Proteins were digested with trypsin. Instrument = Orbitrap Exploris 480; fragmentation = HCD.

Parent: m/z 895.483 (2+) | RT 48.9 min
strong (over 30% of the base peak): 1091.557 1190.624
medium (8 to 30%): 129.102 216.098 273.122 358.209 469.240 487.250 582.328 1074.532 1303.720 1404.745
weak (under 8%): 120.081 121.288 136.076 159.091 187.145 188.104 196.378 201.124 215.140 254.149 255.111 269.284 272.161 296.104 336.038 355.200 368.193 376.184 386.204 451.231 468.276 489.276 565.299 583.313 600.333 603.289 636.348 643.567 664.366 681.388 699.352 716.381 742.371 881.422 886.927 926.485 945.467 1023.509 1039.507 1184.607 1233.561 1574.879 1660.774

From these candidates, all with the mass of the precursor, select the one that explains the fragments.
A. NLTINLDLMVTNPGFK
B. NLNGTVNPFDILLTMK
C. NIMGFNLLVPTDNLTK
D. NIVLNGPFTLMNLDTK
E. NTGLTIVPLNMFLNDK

E, NTGLTIVPLNMFLNDK. How many b and y ions does each candidate match? 0 for A, 0 for B, 1 for C, 0 for D and 14 for E.

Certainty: near certain, 99%
Annotated peaks:
376.184 y3
489.276 y4
636.348 y5
881.422 y7
1091.557 y9
1190.624 y10
1303.720 y11
1404.745 y12
1574.879 y14
216.098 b2
273.122 b3
386.204 b4
487.250 b5
600.333 b6
129.102 y1-H2O
1074.532 y9-NH3
255.111 b3-H2O
368.193 b4-H2O
469.240 b5-H2O
582.328 b6-H2O
583.313 b6-NH3
681.388 b7-H2O
188.104 a2
358.209 a4
187.145 int LT-CO
215.140 int LT
254.149 int TGL-H2O
272.161 int TGL
716.381 int PLNMFL
120.081 imm. F